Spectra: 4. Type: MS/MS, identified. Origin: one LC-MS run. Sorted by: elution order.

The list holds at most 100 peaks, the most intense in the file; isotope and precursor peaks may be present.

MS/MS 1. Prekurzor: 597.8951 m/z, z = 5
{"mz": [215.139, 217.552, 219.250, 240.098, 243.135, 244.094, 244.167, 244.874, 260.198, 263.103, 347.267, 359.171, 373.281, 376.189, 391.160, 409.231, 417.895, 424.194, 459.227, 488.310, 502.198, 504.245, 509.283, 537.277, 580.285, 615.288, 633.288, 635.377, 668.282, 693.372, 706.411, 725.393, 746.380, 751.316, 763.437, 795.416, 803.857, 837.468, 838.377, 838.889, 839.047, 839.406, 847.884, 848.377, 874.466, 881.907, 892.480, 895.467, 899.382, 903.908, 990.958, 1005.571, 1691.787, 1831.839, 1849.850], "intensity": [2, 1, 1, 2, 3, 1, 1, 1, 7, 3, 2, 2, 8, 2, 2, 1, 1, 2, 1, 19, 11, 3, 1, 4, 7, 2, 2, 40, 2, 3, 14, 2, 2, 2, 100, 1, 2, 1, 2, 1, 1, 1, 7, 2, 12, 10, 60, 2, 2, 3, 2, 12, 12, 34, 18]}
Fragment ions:
* 215.14 = int. IT
* 243.14 = int. LE
* 260.20 = y2
* 263.10 = int. FD
* 373.28 = y3
* 376.19 = int. FDL
* 391.16 = int. GAFD
* 424.19 = int. SAHQ
* 488.31 = y4
* 580.29 = b6
* 635.38 = y5
* 693.37 = b7
* 706.41 = y6
* 763.44 = y7
* 874.47 = y8-H2O
* 881.91 = b17++
* 892.48 = y8
* 895.47 = b9
* 990.96 = b19++
* 1005.57 = y9
* 1691.79 = b16
* 1831.84 = b18-H2O
* 1849.85 = b18
Match: GVSAHQITTGEAC(cam)HLEASMIEGAFDLLK - very strong

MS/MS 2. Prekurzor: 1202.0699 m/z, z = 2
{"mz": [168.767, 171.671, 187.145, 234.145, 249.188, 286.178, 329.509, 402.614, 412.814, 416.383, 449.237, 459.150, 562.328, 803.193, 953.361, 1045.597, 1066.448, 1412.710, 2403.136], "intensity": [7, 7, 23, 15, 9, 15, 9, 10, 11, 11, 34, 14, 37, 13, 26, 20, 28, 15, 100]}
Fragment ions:
* 234.15 = y2
* 449.24 = y4
* 459.15 = b4
* 562.33 = y5
* 953.36 = b8
* 1045.60 = y9
* 1066.45 = b9
* 2403.14 = prec
Match: NDDNIDHEIYELQEILTNSK - strong

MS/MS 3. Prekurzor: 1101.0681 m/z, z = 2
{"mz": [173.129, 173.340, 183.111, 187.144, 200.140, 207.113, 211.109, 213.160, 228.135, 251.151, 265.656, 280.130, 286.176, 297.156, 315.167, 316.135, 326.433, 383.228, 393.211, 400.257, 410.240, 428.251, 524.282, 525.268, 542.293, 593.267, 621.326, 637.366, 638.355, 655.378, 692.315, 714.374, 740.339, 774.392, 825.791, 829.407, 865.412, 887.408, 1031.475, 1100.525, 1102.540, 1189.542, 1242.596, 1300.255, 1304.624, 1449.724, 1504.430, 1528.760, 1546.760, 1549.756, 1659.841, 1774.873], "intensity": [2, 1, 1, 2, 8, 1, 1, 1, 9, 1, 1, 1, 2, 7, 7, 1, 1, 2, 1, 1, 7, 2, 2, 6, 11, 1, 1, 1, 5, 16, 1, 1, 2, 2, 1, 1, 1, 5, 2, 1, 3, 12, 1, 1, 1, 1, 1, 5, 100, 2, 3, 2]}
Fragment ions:
* 200.14 = a2
* 211.11 = b2-NH3
* 228.14 = b2
* 297.16 = b3-H2O
* 315.17 = b3
* 400.26 = a4
* 410.24 = b4-H2O
* 428.25 = b4
* 524.28 = b5-H2O
* 525.27 = b5-NH3
* 542.29 = b5
* 637.37 = b6-H2O
* 638.36 = b6-NH3
* 655.38 = b6
* 714.37 = y6
* 829.41 = y7
* 1031.48 = y9
* 1189.54 = y11
* 1528.76 = y14-H2O
* 1546.76 = y14
* 1659.84 = y15
Match: NISLNIPFISAAMDTVTEHK - strong

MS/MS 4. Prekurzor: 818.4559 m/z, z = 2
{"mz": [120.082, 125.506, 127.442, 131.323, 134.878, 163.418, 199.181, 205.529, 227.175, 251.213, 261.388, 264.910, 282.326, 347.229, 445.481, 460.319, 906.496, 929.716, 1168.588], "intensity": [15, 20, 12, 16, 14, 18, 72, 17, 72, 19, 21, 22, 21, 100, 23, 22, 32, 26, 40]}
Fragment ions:
* 120.08 = F immonium
* 199.18 = a2
* 227.18 = b2
* 347.23 = y3
* 906.50 = y8
* 1168.59 = y10
Match: LLLQDFEM(ox)VALSLK - strong

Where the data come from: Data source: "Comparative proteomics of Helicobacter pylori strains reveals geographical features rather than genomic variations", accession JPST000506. Conditions of this sample: organism: Helicobacter pylori. Digested with trypsin.